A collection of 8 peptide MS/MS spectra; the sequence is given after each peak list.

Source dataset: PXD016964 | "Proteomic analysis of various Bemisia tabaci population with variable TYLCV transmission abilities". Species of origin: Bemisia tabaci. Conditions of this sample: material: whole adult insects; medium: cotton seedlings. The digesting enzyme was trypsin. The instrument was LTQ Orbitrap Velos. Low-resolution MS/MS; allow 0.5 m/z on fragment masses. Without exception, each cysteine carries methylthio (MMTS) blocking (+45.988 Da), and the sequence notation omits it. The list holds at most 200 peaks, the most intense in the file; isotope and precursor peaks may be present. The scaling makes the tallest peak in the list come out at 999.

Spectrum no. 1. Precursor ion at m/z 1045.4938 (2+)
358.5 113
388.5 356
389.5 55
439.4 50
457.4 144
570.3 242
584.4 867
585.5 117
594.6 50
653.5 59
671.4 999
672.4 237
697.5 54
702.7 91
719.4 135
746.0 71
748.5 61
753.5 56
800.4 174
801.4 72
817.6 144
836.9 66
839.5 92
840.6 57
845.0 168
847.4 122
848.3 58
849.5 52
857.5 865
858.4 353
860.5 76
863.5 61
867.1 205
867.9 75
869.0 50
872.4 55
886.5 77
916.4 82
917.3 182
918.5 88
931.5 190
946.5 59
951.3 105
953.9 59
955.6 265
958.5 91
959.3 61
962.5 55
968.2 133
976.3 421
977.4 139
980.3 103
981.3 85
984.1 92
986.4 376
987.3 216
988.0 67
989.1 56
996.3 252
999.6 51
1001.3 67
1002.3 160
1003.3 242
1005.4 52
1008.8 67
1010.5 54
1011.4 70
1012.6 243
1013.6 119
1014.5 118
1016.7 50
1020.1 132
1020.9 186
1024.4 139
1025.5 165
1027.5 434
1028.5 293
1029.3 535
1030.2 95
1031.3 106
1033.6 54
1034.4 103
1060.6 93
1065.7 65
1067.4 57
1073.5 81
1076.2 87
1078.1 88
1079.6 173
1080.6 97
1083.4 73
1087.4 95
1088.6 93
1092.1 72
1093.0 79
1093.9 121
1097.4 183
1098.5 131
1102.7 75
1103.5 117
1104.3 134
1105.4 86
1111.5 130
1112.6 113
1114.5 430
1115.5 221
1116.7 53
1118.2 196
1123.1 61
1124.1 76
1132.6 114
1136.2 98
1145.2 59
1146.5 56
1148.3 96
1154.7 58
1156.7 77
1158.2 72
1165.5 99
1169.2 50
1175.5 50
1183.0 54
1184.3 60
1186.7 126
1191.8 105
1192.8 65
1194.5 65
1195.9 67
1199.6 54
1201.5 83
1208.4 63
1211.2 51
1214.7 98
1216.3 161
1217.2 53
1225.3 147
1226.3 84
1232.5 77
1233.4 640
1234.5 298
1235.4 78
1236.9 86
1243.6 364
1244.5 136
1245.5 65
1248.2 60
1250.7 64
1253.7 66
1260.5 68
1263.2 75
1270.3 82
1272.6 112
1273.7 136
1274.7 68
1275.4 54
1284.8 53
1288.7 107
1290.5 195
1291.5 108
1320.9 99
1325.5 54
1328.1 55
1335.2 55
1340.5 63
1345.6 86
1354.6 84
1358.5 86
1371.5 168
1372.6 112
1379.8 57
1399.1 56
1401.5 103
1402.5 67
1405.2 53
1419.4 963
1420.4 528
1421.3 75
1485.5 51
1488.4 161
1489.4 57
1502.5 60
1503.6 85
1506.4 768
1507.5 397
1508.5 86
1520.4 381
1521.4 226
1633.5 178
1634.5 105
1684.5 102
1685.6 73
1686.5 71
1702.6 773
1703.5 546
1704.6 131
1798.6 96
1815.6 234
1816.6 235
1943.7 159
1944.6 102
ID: DIEVLCQEQEGESPVLQK
Match confidence: very strong
PTMs: only the fixed ones
Precursor error: +1.1 ppm
Protein: Microtubule-associated protein RP/EB family member 1 (BEMITA_LOCUS2447, A0A9P0A2T3)
Species: Bemisia tabaci
Observed mass: 2088.973 Da
Residues whose order the peaks leave open: D1-I2, P14-V15
Annotated peaks:
y5: 584.4
y6: 671.4
y7: 800.4
y8: 857.5
y9: 986.4
y10: 1114.5
y11: 1243.6
y12: 1371.5
y13: 1520.4
y14: 1633.5
y14^2+: 817.6
y15^2+: 867.1
y16^2+: 931.5
b5: 570.3
b6: 719.4
b7: 847.4
b8: 976.3
b9: 1104.3
b10: 1233.4
b11: 1290.5
b12: 1419.4
b13: 1506.4
b15: 1702.6
b16: 1815.6
b17: 1943.7
y8-H2O: 839.5
y10-NH3: 1097.4
y12-NH3: 1354.6
y13-H2O: 1502.5
y13-NH3: 1503.6
b9-NH3: 1087.4
b10-NH3: 1216.3
b12-H2O: 1401.5
b13-H2O: 1488.4
y5 iso1: 585.5
y6 iso1: 672.4
y7 iso1: 801.4
y8-H2O iso1: 840.6
b7 iso1: 848.3
y8 iso1: 858.4
b8 iso1: 977.4
y9 iso1: 987.3
y10-NH3 iso1: 1098.5
b9 iso1: 1105.4
y10 iso1: 1115.5
b10-NH3 iso1: 1217.2
b10 iso1: 1234.5
y11 iso1: 1244.5
b11 iso1: 1291.5
y12 iso1: 1372.6
b12 iso1: 1420.4
b13 iso1: 1507.5
y13 iso1: 1521.4
y14 iso1: 1634.5
b15 iso1: 1703.5
b16 iso1: 1816.6
b17 iso1: 1944.6

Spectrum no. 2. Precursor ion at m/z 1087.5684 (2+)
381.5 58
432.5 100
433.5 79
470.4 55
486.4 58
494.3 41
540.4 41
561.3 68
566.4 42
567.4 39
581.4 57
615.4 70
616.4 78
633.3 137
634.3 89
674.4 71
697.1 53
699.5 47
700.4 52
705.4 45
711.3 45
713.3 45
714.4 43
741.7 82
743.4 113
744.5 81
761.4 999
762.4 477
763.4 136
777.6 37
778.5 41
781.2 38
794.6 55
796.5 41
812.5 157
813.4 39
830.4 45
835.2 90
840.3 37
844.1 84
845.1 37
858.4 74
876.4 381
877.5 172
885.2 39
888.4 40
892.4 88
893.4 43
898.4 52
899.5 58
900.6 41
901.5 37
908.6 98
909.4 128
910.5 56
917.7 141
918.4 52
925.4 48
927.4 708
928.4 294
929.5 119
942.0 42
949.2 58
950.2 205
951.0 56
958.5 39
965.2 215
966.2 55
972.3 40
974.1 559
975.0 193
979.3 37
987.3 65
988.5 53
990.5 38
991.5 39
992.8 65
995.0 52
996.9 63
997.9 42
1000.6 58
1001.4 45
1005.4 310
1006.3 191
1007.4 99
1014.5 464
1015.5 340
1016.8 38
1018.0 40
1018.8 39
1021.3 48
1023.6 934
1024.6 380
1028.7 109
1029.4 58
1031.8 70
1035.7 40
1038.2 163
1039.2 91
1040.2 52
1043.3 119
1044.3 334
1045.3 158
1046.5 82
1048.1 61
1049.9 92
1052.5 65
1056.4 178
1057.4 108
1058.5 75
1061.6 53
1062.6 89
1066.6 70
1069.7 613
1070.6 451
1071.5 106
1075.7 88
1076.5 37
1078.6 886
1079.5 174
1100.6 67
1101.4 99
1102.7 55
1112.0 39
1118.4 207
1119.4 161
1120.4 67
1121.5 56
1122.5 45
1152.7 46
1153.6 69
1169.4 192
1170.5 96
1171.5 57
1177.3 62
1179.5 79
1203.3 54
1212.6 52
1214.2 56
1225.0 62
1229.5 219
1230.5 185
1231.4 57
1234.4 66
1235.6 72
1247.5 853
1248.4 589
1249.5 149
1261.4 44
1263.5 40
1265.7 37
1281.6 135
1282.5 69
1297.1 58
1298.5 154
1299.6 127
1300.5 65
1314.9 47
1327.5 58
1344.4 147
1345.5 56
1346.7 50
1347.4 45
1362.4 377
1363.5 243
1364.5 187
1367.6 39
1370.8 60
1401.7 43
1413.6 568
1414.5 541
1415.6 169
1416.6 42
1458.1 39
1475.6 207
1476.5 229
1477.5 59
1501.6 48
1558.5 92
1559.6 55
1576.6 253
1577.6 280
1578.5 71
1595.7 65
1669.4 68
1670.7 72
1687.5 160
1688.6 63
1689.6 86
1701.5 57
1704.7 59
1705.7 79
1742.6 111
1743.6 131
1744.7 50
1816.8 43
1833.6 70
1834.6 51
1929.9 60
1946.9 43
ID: VKLEQTLDELEDSLEREK
Match confidence: very strong
PTMs: none
Precursor error: +5.0 ppm
Protein: Myosin heavy chain, muscle (BEMITA_LOCUS1370, A0A9P0A0Z4)
Species: Bemisia tabaci
Observed mass: 2173.122 Da
Residues whose order the peaks leave open: L3-E4, R16-E17
Annotated peaks:
y4: 561.3
y5: 674.4
y6: 761.4
y7: 876.4
y8: 1005.4
y9: 1118.4
y10: 1247.5
y11: 1362.4
y12: 1475.6
y13: 1576.6
y14: 1704.7
y16: 1946.9
y16^2+: 974.1
y17^2+: 1038.2
b7: 812.5
b8: 927.4
b9: 1056.4
b11: 1298.5
b12: 1413.6
b15: 1742.6
b17^2+: 1014.5
y7-H2O: 858.4
y10-H2O: 1229.5
y15-NH3: 1816.8
b8-H2O: 909.4
b11-NH3: 1281.6
b14-H2O: 1595.7
a8: 899.5
p-H2O^2+: 1078.6
y6 iso1: 762.4
b7 iso1: 813.4
y7 iso1: 877.5
b8-H2O iso1: 910.5
b8 iso1: 928.4
y8 iso1: 1006.3
b9 iso1: 1057.4
y9 iso1: 1119.4
y10 iso1: 1248.4
b11-NH3 iso1: 1282.5
b11 iso1: 1299.6
y11 iso1: 1363.5
b12 iso1: 1414.5
y12 iso1: 1476.5
y13 iso1: 1577.6
b15 iso1: 1743.6

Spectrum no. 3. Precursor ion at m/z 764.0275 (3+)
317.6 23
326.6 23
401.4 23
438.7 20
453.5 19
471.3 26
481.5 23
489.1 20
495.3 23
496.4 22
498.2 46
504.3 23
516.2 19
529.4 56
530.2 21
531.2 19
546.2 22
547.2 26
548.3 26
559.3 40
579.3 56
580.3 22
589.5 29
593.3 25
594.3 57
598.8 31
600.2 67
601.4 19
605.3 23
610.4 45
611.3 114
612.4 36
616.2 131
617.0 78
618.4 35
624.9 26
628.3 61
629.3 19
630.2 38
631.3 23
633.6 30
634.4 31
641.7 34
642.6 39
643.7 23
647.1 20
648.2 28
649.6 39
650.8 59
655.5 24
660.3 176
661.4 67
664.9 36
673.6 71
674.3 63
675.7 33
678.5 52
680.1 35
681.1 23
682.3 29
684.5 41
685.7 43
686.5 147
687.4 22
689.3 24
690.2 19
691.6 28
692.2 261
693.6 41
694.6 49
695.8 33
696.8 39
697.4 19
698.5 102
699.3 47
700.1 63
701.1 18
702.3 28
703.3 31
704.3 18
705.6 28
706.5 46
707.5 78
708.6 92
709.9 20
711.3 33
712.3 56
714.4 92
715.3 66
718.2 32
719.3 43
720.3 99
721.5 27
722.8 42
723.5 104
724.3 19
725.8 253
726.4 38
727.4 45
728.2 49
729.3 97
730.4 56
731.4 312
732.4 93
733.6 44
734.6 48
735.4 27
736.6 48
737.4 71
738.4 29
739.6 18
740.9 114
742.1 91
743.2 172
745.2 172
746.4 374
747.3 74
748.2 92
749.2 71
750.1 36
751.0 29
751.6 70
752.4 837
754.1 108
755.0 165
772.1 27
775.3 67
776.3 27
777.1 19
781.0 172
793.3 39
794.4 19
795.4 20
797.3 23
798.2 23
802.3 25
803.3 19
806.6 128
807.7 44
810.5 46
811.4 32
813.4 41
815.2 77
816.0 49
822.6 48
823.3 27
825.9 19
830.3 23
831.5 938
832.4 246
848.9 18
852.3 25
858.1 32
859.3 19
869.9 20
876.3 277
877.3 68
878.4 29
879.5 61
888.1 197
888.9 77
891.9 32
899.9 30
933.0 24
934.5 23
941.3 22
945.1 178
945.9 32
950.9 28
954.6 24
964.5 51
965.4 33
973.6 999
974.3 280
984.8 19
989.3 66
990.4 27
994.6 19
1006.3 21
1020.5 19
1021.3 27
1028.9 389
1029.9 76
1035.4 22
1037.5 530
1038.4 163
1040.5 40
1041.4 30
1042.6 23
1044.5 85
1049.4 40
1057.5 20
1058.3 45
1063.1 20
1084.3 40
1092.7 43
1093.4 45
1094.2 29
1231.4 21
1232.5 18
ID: NTQGNITVDDDKITDNGNAER
Match confidence: strong
PTMs: none
Precursor error: +6.0 ppm
Protein: peptidylprolyl isomerase (BEMITA_LOCUS3226, A0A9P0C9I0)
Species: Bemisia tabaci
Observed mass: 2289.061 Da
Residues whose order the peaks leave open: N1-Q3, G4-I6, D9-I13, N16-R21
Annotated peaks:
y6: 660.3
y7: 775.3
y8: 876.3
y13^2+: 731.4
y15^2+: 831.5
y18^2+: 973.6
b6: 628.3
b7: 729.3
y19-H2O^2+: 1028.9
b6-NH3: 611.3
b6-NH3 iso1: 612.4
b6 iso1: 629.3
y6 iso1: 661.4
b7 iso1: 730.4
y7 iso1: 776.3
y8 iso1: 877.3

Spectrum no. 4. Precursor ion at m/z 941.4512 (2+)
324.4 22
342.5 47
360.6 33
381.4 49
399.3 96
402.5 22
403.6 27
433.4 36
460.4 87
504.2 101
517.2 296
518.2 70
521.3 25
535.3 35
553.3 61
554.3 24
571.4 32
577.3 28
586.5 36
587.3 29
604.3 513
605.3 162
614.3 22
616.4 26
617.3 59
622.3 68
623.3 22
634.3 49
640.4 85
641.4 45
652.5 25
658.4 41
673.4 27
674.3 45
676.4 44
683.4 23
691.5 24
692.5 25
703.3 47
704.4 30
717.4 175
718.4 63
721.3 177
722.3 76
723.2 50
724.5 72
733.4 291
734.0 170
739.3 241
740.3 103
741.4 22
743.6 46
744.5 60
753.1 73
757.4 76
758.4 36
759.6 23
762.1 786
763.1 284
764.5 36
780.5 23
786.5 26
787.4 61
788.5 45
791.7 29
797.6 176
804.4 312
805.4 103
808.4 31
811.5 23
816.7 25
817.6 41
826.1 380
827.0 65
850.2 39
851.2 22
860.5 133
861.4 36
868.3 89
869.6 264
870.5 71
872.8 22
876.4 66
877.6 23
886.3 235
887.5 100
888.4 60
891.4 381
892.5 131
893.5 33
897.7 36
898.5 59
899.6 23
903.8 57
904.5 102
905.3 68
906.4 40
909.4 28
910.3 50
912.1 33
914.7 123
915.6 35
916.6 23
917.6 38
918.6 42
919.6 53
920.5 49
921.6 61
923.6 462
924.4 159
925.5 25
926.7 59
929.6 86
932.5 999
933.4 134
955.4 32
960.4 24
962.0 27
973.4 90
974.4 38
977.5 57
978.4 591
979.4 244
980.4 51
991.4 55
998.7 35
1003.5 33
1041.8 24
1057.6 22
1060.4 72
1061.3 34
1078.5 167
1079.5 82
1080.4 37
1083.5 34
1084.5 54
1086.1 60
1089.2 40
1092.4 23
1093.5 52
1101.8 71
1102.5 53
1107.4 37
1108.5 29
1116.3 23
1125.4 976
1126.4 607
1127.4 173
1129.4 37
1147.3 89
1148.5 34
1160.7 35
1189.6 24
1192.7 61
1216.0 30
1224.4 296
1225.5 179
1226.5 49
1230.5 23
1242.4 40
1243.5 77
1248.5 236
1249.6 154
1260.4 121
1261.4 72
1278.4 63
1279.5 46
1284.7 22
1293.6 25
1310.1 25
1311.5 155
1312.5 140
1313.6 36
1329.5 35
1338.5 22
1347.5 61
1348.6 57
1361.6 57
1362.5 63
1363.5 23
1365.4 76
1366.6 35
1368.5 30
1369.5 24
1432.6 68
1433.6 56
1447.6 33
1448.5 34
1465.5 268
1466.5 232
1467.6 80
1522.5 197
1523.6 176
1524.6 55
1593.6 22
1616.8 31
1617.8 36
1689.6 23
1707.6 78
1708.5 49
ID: SGSGAGPGSVFSSSLSGGLDR
Match confidence: very strong
PTMs: none
Precursor error: +0.8 ppm
Protein: RRM domain-containing protein (BEMITA_LOCUS9168, A0A9P0ADK5)
Species: Bemisia tabaci
Observed mass: 1880.888 Da
Residues whose order the peaks leave open: S1-G2, G18-D20
Annotated peaks:
y4: 460.4
y5: 517.2
y6: 604.3
y7: 717.4
y8: 804.4
y9: 891.4
y10: 978.4
y11: 1125.4
y12: 1224.4
y13: 1311.5
y14: 1368.5
y15: 1465.5
y15^2+: 733.4
y16: 1522.5
y16^2+: 762.1
y17^2+: 797.6
y18^2+: 826.1
y19^2+: 869.6
b10: 757.4
b11: 904.5
b12: 991.4
b13: 1078.5
b20: 1707.6
y10-H2O: 960.4
y13-H2O: 1293.6
y19-H2O^2+: 860.5
b8-H2O: 553.3
b9-H2O: 640.4
b10-H2O: 739.3
b11-H2O: 886.3
b12-H2O: 973.4
b13-H2O: 1060.4
b15-H2O: 1260.4
p-H2O^2+: 932.5
y5 iso1: 518.2
b8-H2O iso1: 554.3
y6 iso1: 605.3
b9-H2O iso1: 641.4
y7 iso1: 718.4
b10-H2O iso1: 740.3
b10 iso1: 758.4
y8 iso1: 805.4
b11-H2O iso1: 887.5
y9 iso1: 892.5
b11 iso1: 905.3
b12-H2O iso1: 974.4
y10 iso1: 979.4
b13-H2O iso1: 1061.3
b13 iso1: 1079.5
y11 iso1: 1126.4
y12 iso1: 1225.5
b15-H2O iso1: 1261.4
y13 iso1: 1312.5
y14 iso1: 1369.5
y15 iso1: 1466.5
y16 iso1: 1523.6
b20 iso1: 1708.5

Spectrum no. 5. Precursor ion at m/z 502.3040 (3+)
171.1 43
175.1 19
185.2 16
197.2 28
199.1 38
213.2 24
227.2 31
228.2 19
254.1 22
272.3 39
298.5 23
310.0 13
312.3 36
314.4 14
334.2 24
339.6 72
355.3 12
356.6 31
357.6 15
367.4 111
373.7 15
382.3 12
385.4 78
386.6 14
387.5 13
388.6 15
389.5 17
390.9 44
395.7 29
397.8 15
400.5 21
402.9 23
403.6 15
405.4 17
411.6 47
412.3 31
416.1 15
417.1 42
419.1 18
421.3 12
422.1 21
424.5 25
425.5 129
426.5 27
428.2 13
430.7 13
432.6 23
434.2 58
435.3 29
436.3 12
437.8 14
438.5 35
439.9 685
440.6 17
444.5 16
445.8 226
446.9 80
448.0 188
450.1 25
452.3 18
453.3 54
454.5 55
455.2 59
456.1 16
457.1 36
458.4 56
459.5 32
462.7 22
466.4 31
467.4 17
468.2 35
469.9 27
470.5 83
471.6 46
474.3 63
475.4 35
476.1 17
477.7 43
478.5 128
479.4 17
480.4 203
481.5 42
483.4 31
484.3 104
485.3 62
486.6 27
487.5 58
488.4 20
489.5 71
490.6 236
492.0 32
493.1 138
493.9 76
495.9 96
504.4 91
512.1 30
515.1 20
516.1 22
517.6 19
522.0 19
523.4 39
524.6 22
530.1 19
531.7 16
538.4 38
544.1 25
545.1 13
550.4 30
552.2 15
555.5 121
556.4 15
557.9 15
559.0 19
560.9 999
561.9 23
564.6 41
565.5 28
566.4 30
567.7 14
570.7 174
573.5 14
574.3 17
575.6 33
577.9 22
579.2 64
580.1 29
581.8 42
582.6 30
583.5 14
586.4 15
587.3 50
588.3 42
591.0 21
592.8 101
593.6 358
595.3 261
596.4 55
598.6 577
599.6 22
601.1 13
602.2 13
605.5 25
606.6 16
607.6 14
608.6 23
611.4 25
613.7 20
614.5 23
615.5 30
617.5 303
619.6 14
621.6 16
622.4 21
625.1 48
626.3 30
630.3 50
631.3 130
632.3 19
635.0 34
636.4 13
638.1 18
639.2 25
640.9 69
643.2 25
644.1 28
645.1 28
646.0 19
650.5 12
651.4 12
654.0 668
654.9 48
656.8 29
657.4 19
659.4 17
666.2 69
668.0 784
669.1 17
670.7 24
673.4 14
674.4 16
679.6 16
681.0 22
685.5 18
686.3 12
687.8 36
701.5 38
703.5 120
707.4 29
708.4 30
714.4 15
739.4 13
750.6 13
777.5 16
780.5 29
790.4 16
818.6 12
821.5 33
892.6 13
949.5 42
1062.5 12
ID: GLTLLINNAGILHR
Match confidence: very strong
PTMs: none
Precursor error: +1.1 ppm
Protein: Uncharacterized protein (BEMITA_LOCUS9000, A0A9P0ACJ9)
Species: Bemisia tabaci
Observed mass: 1503.890 Da
Residues whose order the peaks leave open: G1-L2, N8-A9, L12-R14
Annotated peaks:
y3: 425.5
y4: 538.4
y5: 595.3
y7: 780.5
y8^2+: 448.0
y9^2+: 504.4
y10^2+: 560.9
y11^2+: 617.5
y12^2+: 668.0
y12^3+: 445.8
b2: 171.1
b3: 272.3
b6: 611.4
b10^2+: 484.3
b5-H2O: 480.4
y3 iso1: 426.5
b5-H2O iso1: 481.5
y5 iso1: 596.4

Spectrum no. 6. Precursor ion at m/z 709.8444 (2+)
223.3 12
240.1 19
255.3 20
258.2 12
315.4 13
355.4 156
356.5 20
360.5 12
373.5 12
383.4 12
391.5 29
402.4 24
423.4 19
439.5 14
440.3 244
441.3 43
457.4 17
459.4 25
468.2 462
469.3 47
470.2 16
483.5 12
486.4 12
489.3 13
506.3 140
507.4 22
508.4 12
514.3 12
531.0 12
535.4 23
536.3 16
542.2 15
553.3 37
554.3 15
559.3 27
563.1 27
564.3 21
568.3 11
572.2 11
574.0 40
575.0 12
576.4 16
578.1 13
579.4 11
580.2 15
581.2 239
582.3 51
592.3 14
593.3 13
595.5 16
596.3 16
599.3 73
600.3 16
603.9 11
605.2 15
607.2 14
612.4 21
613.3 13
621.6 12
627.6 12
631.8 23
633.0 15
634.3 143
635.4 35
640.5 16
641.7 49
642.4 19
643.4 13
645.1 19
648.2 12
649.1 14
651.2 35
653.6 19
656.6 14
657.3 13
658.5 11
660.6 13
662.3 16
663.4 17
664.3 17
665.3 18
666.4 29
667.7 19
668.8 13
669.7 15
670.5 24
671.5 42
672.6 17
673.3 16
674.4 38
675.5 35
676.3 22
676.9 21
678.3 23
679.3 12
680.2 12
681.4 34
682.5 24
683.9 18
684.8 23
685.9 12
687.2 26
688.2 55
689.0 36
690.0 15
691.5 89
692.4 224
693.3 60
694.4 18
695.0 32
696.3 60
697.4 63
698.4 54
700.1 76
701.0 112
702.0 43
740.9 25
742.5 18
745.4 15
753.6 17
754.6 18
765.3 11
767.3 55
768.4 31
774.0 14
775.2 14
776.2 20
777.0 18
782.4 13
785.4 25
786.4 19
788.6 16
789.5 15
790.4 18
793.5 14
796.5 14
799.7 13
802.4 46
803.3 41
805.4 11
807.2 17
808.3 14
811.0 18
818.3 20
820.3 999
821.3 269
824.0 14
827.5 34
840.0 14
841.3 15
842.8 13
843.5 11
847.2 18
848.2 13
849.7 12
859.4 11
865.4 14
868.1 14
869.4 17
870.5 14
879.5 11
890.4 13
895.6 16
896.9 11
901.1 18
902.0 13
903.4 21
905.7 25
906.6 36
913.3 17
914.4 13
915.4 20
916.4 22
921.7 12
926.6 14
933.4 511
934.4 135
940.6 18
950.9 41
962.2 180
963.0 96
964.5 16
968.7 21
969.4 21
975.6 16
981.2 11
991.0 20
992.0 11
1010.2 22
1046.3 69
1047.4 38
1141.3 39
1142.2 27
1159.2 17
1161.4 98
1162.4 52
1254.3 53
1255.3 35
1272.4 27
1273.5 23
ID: EQDLLDAQDMIK
Match confidence: very strong
PTMs: none
Precursor error: -1.2 ppm
Protein: Moesin/ezrin/radixin homolog 1 (BEMITA_LOCUS6657, A0A9P0CD38)
Species: Bemisia tabaci
Observed mass: 1417.674 Da
Residues whose order the peaks leave open: E1-Q2, D3-L4, D6-A7, D9-K12
Annotated peaks:
y4: 506.3
y5: 634.3
y7: 820.3
y8: 933.4
y10: 1161.4
b5: 599.3
b7: 785.4
y7-H2O: 802.4
y8-H2O: 915.4
y8-NH3: 916.4
b4-H2O: 468.2
b6-H2O: 696.3
b7-H2O: 767.3
b5-H2O or y10^2+: 581.2
p-H2O^2+: 701.0
y4 iso1: 507.4
b5 iso1: 600.3
y5 iso1: 635.4
y7 iso1: 821.3
y8 iso1: 934.4
y10 iso1: 1162.4

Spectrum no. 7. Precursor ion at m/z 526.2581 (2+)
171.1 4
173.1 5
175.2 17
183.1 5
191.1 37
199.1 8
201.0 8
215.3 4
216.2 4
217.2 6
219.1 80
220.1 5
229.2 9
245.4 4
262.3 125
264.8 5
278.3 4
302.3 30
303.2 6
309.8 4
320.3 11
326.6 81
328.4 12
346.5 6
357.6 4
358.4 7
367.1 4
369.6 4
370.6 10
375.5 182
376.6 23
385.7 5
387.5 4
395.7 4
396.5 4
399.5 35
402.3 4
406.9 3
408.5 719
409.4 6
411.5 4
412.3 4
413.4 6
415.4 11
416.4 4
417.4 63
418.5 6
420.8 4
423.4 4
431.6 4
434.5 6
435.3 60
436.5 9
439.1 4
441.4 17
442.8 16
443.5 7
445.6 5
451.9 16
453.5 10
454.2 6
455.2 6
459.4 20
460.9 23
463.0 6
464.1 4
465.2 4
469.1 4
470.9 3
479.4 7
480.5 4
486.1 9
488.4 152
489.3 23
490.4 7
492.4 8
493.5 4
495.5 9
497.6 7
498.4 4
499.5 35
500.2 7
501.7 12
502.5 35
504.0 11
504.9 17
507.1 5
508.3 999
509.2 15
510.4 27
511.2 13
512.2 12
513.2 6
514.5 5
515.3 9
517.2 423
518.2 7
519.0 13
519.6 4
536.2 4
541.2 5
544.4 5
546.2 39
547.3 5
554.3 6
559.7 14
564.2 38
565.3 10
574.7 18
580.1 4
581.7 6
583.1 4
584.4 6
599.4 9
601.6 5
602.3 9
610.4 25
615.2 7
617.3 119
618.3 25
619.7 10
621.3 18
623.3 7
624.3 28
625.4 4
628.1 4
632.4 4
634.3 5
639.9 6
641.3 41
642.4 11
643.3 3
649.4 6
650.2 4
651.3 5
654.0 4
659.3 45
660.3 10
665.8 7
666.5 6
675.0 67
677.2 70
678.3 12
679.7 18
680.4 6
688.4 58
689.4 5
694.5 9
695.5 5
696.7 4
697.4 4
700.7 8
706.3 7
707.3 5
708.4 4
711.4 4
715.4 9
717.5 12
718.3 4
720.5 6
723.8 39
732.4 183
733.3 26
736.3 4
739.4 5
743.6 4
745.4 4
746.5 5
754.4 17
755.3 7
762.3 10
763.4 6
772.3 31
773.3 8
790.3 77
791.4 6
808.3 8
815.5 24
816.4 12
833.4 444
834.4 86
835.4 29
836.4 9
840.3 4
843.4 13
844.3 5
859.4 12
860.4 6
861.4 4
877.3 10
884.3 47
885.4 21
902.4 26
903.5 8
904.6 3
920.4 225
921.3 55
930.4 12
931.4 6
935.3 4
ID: MSTDEILSR
Match confidence: very strong
PTMs: none
Precursor error: +0.1 ppm
Protein: AAA+ ATPase domain-containing protein (BEMITA_LOCUS1698, A0A9P0EZM2)
Species: Bemisia tabaci
Observed mass: 1050.502 Da
Residues whose order the peaks leave open: S8-R9
Annotated peaks:
y2: 262.3
y3: 375.5
y4: 488.4
y5: 617.3
y6: 732.4
y7: 833.4
y8: 920.4
y8^2+: 460.9
b2: 219.1
b4: 435.3
b5: 564.2
b6: 677.2
b7: 790.3
y7-H2O: 815.5
y7-H2O^2+: 408.5
y8-H2O: 902.4
b5-H2O: 546.2
b6-H2O: 659.3
b7-H2O: 772.3
a2: 191.1
p-H2O^2+: 517.2
y3 iso1: 376.6
b4 iso1: 436.5
y4 iso1: 489.3
b5-H2O iso1: 547.3
b5 iso1: 565.3
y5 iso1: 618.3
b6-H2O iso1: 660.3
b6 iso1: 678.3
y6 iso1: 733.3
b7-H2O iso1: 773.3
b7 iso1: 791.4
y7-H2O iso1: 816.4
y7 iso1: 834.4
y8-H2O iso1: 903.5
y8 iso1: 921.3

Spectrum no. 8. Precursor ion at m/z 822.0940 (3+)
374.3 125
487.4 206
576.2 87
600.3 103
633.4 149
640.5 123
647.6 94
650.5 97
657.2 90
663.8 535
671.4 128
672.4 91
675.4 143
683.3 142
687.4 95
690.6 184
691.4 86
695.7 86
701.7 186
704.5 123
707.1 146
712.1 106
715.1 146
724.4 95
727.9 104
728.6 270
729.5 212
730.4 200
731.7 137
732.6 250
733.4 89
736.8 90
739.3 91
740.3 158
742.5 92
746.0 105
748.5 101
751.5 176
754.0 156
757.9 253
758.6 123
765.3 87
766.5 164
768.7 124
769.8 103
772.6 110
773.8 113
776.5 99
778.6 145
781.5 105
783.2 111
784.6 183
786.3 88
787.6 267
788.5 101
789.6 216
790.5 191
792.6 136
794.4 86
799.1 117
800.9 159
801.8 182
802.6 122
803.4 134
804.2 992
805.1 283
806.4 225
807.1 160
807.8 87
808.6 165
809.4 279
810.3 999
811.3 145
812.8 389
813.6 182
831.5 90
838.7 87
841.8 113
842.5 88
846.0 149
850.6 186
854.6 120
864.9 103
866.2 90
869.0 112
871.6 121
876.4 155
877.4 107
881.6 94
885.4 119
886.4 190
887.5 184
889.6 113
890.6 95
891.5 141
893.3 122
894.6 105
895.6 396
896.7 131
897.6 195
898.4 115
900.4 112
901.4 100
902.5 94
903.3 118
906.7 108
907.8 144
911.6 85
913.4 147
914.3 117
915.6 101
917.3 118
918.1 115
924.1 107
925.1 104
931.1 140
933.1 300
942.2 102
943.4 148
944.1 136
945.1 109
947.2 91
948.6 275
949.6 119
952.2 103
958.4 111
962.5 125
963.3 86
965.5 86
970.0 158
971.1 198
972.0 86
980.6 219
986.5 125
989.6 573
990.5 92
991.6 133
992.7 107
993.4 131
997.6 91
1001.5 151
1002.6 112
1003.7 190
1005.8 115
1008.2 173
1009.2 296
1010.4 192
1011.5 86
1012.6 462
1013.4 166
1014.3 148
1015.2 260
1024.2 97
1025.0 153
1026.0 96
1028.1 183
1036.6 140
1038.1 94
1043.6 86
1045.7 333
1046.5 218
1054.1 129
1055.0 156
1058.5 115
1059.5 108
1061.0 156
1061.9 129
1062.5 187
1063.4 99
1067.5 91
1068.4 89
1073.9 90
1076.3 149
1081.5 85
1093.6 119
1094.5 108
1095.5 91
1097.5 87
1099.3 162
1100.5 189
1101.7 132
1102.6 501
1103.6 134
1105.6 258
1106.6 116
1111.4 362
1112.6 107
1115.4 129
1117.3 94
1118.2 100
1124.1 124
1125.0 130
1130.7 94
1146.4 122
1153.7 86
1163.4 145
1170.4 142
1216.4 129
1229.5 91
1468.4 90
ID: VSTSSVNPLDVAMTNGYGAILLNK
Match confidence: very strong
PTMs: none
Precursor error: -3.1 ppm
Protein: Enoyl reductase (ER) domain-containing protein (BEMITA_LOCUS5792, A0A9P0A9H8)
Species: Bemisia tabaci
Observed mass: 2463.260 Da
Residues whose order the peaks leave open: V1-S4, S5-N7, P8-L9, D10-T14, N23-K24
Annotated peaks:
y3: 374.3
y4: 487.4
y5: 600.3
y6: 671.4
y7: 728.6
y8: 891.5
y9: 948.6
y10: 1062.5
y17^2+: 895.6
y20^2+: 1045.7
b7: 675.4
b9: 885.4
b16^2+: 787.6
b19^2+: 933.1
b20^2+: 989.6
b22^2+: 1102.6
y9 iso1: 949.6
y10 iso1: 1063.4